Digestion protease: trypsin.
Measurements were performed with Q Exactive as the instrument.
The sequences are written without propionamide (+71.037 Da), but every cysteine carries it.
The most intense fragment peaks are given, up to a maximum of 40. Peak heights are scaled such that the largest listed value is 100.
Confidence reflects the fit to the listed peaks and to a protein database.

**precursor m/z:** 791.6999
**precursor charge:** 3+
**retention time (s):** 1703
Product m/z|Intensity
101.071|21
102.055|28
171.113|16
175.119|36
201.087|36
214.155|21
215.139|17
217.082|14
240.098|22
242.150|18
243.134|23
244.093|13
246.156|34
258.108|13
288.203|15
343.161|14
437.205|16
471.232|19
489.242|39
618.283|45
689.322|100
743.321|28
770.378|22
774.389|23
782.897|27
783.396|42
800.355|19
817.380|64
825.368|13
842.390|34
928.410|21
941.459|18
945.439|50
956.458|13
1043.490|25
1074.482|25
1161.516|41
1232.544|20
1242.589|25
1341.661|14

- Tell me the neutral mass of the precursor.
  2372.078 Da, from (m/z − 1.00728) × 3.

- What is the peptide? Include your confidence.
  LEEQNEVVAEASEQQAENEAR, high

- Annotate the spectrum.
  175.119 = y1, 246.156 = y2, 489.242 = y4, 618.283 = y5, 689.322 = y6, 817.380 = y7, 945.439 = y8, 1074.482 = y9, 1161.516 = y10, 1232.544 = y11, 243.134 = b2, 743.321 = b6, 842.390 = b7, 941.459 = b8, 471.232 = y4-H2O, 800.355 = y7-NH3, 928.410 = y8-NH3, 825.368 = b7-NH3, 215.139 = a2, 171.113 = VA internal, 201.087 = AE internal, 217.082 = SE internal, 240.098 = EQ-H2O internal, 244.093 = NE internal, 258.108 = EQ internal, 343.161 = NEV internal, 101.071 = immonium Q, 102.055 = immonium E
Probable co-eluting peptide: QLVAQSWHTDEIR (2+, m/z 791.91): 242.150 = b2, 288.203 = y2, 770.378 = y6, 956.458 = y7, 1043.490 = y8, 1242.589 = y10, 1341.661 = y11